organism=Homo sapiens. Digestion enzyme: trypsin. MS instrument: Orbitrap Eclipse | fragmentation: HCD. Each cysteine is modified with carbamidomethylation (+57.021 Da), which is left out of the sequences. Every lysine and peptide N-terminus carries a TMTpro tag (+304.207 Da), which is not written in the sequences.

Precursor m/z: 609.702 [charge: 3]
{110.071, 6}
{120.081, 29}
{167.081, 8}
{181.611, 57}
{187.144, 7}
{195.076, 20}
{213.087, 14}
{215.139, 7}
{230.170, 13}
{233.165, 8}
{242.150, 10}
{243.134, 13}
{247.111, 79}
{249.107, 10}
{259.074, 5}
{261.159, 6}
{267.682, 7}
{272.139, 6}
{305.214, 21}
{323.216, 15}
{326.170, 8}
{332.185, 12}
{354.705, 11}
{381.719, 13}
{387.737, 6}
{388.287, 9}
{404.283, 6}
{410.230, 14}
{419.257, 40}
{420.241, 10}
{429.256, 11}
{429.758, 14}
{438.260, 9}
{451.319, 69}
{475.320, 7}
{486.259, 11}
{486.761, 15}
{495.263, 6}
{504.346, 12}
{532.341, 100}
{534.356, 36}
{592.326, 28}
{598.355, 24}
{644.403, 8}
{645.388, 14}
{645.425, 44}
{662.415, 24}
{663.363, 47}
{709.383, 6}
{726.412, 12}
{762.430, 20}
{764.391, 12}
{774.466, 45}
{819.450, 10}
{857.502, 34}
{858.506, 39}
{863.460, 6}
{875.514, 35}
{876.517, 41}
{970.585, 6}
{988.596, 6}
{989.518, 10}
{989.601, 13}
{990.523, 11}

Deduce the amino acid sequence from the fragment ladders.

The precursor m/z of 609.702 at charge 3+ translates to a neutral mass of 1826.084 Da.

y ladder as read from the C-terminus, with water plus a proton (19.018) as the base:
y1 451.319: +432.301 = K(+304.21)
y2 598.355: +147.036 = M(+15.99)
y3 726.412: +128.057 = Q
What remains between the final y ion and the whole peptide (MH+)? 1100.68 = an unassigned stretch

b series, reading in from the N-terminus, initial value a proton (1.007):
b1 419.257: +418.250 = N with the terminal +304.21
b2 532.341: +113.084 = L/I
b3 645.425: +113.084 = L/I
b4 774.466: +129.041 = E
b5 875.514: +101.048 = T
b6 988.596: +113.082 = L/I

From b 988.596, y 726.412 and the neutral mass: 113.09 = L/I

Peptide matched to the spectrum: NILETLLQM[Oxidation]K, computed mass 1826.083 Da. The steps do not tell L from I, so the letters chosen there are not shown by the ladders.

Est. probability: 0.99
Explained peaks: 451.319 (y1), 598.355 (y2), 726.412 (y3), 419.257 (b1), 532.341 (b2), 645.425 (b3), 774.466 (b4), 875.514 (b5), 988.596 (b6), 534.356 (y2-CH4SO), 662.415 (y3-CH4SO), 709.383 (y3-NH3), 857.502 (b5-H2O), 970.585 (b6-H2O), 504.346 (a2), 305.214 (whole tag)